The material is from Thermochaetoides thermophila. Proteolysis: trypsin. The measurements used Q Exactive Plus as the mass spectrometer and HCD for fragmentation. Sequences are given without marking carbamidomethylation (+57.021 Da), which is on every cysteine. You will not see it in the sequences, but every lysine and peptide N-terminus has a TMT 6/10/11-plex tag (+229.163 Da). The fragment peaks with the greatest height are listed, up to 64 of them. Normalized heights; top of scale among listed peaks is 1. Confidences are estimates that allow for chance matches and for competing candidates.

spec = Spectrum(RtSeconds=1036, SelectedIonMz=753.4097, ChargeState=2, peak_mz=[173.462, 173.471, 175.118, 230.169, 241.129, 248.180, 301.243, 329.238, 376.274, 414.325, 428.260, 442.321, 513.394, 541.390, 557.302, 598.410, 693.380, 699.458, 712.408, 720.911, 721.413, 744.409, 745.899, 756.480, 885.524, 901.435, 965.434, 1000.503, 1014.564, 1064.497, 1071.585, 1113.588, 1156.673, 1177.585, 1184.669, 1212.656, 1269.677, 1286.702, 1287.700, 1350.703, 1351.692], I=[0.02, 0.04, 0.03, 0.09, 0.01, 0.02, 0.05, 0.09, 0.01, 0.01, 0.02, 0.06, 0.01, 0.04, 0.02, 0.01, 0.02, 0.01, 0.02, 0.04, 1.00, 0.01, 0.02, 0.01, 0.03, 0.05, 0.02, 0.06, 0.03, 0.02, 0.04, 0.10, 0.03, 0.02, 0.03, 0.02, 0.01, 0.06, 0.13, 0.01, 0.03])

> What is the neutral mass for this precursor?
The neutral mass is 1504.805 Da, from (m/z − 1.00728) × 2.

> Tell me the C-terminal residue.
Residue: arginine (R).

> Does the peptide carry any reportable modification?
Yes, specifically oxidation on M11.

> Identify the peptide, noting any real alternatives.
VIVGTGEEGIM(ox)R - high, 99%

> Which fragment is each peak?
175.118 [y1]; 230.169 [whole tag]; 301.243 [a1]; 329.238 [b1]; 414.325 [a2]; 428.260 [y4-CH4SO]; 442.321 [b2]; 513.394 [a3]; 541.390 [b3]; 557.302 [y5-CH4SO]; 598.410 [b4]; 699.458 [b5]; 721.413 [precursor-CH4SO^2+]; 744.409 [precursor-H2O^2+]; 756.480 [b6]; 885.524 [b7]; 901.435 [y9-CH4SO]; 965.434 [y9]; 1000.503 [y10-CH4SO]; 1014.564 [b8]; 1064.497 [y10]; 1071.585 [b9]; 1113.588 [y11-CH4SO]; 1156.673 [a10]; 1177.585 [y11]; 1184.669 [b10]

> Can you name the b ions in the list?
b1, b2, b3, b4, b5, b6, b7, b8, b9 and b10.

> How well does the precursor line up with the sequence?
The calculated m/z is 753.4134, so the error is -4.9 ppm.

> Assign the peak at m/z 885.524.
The peak at m/z 885.524 comes from b7, that is, the first 7 residues (VIVGTGE), charge 1+.

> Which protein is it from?
catechol O-methyltransferase (CTHT_0037350, G0S7X6, Chaetomium thermophilum), residues 141 to 152.